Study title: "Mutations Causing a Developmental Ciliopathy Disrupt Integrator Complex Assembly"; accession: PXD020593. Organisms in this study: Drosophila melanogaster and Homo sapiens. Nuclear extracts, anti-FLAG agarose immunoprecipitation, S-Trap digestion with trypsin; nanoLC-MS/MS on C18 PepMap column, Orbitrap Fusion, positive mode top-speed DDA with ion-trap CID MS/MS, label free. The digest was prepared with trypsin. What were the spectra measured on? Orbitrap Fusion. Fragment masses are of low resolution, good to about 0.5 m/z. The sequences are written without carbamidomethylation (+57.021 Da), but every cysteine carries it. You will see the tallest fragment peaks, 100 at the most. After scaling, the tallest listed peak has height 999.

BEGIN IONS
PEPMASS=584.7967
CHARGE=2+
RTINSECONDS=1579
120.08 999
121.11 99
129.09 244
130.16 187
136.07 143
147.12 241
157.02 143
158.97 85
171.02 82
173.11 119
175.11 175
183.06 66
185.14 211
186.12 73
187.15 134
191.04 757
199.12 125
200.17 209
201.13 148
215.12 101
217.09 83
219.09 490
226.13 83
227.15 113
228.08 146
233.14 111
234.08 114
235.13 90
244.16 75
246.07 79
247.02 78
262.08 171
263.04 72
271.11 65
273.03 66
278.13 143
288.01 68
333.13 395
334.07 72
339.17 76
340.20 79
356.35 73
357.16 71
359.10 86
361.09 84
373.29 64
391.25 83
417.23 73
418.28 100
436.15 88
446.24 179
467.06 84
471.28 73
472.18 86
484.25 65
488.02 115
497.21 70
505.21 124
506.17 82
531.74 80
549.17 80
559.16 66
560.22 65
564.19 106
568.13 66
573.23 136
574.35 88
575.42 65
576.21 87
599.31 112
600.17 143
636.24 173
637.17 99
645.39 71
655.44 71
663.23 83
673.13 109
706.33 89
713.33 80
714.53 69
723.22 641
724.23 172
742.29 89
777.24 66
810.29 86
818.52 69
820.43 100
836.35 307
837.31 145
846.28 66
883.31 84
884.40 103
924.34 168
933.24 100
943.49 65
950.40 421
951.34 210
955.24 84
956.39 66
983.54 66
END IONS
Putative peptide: AFNLSMNLMK (confidence 99%)
Precursor error: +0.7 ppm; Share of listed intensity explained: 44%; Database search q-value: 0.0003; Protein: CD2 antigen cytoplasmic tail-binding protein 2 homolog (holn1, Q9VKV5); Protein positions: 128-137; Taxon: Drosophila melanogaster
Ion assignments: 147.12 y1, 278.13 y2, 391.25 y3, 505.21 y4, 636.24 y5, 723.22 y6, 836.35 y7, 950.40 y8, 219.09 b2, 333.13 b3, 446.24 b4, 129.09 y1-H2O, 373.29 y3-H2O, 706.33 y6-NH3, 818.52 y7-H2O, 191.04 a2, 418.28 a4, 120.08 Imm-F, 724.23 y6 13C, 837.31 y7 13C, 951.34 y8 13C